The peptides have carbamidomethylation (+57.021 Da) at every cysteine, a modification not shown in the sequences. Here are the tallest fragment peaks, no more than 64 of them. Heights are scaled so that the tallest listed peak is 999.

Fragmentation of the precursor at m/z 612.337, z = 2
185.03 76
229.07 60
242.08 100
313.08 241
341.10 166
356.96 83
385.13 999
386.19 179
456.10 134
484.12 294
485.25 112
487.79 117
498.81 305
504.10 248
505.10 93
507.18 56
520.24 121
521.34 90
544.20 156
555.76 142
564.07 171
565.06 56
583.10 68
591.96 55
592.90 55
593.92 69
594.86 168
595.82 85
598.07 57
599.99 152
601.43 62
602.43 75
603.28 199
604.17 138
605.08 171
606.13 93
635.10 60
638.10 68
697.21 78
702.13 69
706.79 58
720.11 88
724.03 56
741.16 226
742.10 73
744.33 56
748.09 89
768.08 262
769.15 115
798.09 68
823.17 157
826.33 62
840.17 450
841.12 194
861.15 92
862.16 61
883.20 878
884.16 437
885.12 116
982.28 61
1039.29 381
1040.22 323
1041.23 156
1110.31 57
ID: IAGVDYTPFLK 99%
Mods: none
Formula: C59H90N12O16
Explained intensity: 49%
Neutral mass: 1222.659 Da
Order not fixed by the main ion series: P8-K11
Peak annotations:
504.10,y4
605.08,y5
768.08,y6
385.13,y6++
883.20,y7
982.28,y8
1039.29,y9
520.24,y9++
1110.31,y10
555.76,y10++
185.03,b2
242.08,b3
341.10,b4
456.10,b5
720.11,b7
702.13,b7-H2O
313.08,a4
603.28,parent-H2O++
505.10,y4 13C
769.15,y6 13C
884.16,y7 13C

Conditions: Proteolysis: trypsin. Which fragmentation method? CID. Fragment tolerance: 0.5 m/z.